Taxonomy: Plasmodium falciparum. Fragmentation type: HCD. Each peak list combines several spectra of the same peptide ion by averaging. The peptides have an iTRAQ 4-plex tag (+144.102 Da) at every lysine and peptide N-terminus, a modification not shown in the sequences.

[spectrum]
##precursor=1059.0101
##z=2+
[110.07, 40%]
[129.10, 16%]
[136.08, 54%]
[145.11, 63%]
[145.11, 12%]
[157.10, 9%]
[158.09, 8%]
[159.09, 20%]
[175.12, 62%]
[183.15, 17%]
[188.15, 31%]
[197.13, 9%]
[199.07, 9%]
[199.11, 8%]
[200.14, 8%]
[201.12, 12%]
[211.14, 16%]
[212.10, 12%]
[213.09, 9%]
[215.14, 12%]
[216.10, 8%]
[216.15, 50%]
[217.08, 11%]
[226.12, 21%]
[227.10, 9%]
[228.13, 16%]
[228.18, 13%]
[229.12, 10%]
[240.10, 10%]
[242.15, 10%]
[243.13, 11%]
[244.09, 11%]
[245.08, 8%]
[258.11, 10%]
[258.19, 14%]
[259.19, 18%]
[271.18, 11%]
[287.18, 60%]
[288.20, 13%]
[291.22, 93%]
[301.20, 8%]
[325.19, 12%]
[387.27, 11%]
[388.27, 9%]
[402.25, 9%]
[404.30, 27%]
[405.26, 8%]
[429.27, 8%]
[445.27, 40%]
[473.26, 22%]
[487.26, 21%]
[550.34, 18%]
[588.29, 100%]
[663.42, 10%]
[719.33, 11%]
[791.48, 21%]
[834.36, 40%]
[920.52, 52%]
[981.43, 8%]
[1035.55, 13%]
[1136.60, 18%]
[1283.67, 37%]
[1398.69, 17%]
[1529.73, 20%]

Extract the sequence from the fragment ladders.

For precursor m/z 1059.0101 and charge 2+: neutral mass 2116.006 Da.

y ladder from the C-terminus, baseline water + proton = 19.018:
y1 175.12: +156.10 = R
y2 288.20: +113.08 = L/I
y3 387.27: +99.07 = V
y4 550.34: +163.07 = Y
y5 663.42: +113.08 = L/I
y6 791.48: +128.06 = Q
y7 920.52: +129.04 = E
y8 1035.55: +115.03 = D
y9 1136.60: +101.05 = T
y10 1283.67: +147.07 = F
y11 1398.69: +115.02 = D
y12 1529.73: +131.04 = M
Whole peptide (MH+) minus the last y ion: 587.28 = an unassigned stretch

Start at 1.007 (a proton) and follow the b series from the N-terminus:
b1 216.15: +215.14 = A with the terminal +144.10
b2 287.18: +71.03 = A
b3 473.26: +186.08 = W
b4 588.29: +115.03 = D
b5 719.33: +131.04 = M
b6 834.36: +115.03 = D
b7 981.43: +147.07 = F

Assigned peptide AAWDMDFTDEQIYVLR, theoretical mass 2116.006 Da. The mass differences alone cannot distinguish L from I.

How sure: near certain, 99%
Peak labels: 175.12: y1, 288.20: y2, 387.27: y3, 550.34: y4, 663.42: y5, 791.48: y6, 920.52: y7, 1035.55: y8, 1136.60: y9, 1283.67: y10, 1398.69: y11, 1529.73: y12, 216.15: b1, 287.18: b2, 473.26: b3, 588.29: b4, 719.33: b5, 834.36: b6, 981.43: b7, 158.09: y1-NH3, 271.18: y2-NH3, 188.15: a1, 259.19: a2, 445.27: a3, 199.07: int. TD-H2O, 217.08: int. TD, 240.10: int. EQ-H2O, 242.15: int. QI, 245.08: int. DE, 258.11: int. EQ, 136.08: Y immonium, 159.09: W immonium, 145.11: tag ion